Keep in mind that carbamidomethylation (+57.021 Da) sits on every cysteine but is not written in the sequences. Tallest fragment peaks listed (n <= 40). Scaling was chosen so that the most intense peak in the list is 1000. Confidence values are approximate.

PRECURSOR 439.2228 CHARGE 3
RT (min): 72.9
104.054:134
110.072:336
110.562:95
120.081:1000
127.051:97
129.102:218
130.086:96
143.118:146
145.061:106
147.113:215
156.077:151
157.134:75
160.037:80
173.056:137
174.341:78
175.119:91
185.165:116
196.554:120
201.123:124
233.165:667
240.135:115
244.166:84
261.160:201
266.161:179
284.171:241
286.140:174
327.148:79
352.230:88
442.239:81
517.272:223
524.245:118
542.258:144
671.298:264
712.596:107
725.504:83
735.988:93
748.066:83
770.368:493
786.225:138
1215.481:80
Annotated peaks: 120.081 F immonium | 233.165 int. LF-CO | 770.368 y6 | 110.072 H immonium | 671.298 y5 | 284.171 y2 | 129.102 y1-H2O | 147.113 y1 | 261.160 int. LF | 266.161 y2-H2O | 286.140 b3 | 542.258 y4 | 173.056 b2 | 524.245 y4-H2O | 145.061 a2 | 130.086 y1-NH3 | 327.148 y5-H2O^2
Candidates:
* DGLFIVEEEHK - 0.99
Mods: none
Theoretical neutral mass: 1314.6456 Da
Error: +0.8 ppm
Matched intensity: 65%
Cleavages seen: 7 of 10
Protein match: Formimidoyltransferase-cyclodeaminase (FTCD, A0A671YZ77)
Location: 289-299
Protein's organism: Sparus aurata

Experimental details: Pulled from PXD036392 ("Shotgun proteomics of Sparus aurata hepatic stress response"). Material from Sparus aurata was analysed. Conditions of this sample: material: liver; trial: overcrowding; time: 54 days. The proteins underwent trypsin digestion. Recorded on Q Exactive.